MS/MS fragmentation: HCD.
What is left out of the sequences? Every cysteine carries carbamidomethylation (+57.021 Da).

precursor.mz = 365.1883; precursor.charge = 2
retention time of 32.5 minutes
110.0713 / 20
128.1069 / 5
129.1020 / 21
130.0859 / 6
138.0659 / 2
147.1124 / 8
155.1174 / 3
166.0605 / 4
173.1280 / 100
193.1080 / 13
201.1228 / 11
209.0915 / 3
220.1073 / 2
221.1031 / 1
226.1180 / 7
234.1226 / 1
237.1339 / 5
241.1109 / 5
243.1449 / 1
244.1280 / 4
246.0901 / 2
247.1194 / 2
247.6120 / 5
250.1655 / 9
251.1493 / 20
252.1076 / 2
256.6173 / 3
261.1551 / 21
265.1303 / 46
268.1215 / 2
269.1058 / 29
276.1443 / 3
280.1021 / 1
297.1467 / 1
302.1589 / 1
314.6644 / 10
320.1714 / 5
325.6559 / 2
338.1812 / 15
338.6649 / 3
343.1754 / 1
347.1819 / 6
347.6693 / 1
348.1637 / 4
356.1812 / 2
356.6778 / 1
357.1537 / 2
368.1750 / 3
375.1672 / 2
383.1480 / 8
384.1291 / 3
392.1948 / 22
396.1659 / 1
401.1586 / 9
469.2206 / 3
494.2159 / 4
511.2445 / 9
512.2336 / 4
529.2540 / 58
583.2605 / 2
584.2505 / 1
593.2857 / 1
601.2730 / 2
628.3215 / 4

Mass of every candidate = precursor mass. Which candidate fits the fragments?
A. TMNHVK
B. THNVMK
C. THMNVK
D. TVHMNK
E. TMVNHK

The answer is D.

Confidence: high
Peak labels:
imm H 110.07
y(1)-H2O 129.10
y(1)-NH3 130.09
y(1) 147.11
a(2) 173.13
b(2) 201.12
int VH 237.13
int HM-CO 241.11
y(2)-H2O 243.14
y(2)-NH3 244.13
int MN 246.09
y(4)-NH3(2+) 256.62
y(2) 261.16
y(4)(2+) 265.13
int HM 269.11
y(5)(2+) 314.66
b(3)-H2O 320.17
b(3) 338.18
p-H2O(2+) 356.18
p-NH3(2+) 356.68
int VHM 368.18
y(3)-NH3 375.17
int HMN 383.15
y(3) 392.19
b(4) 469.22
y(4)-H2O 511.24
y(4) 529.25
b(5) 583.26
y(5) 628.32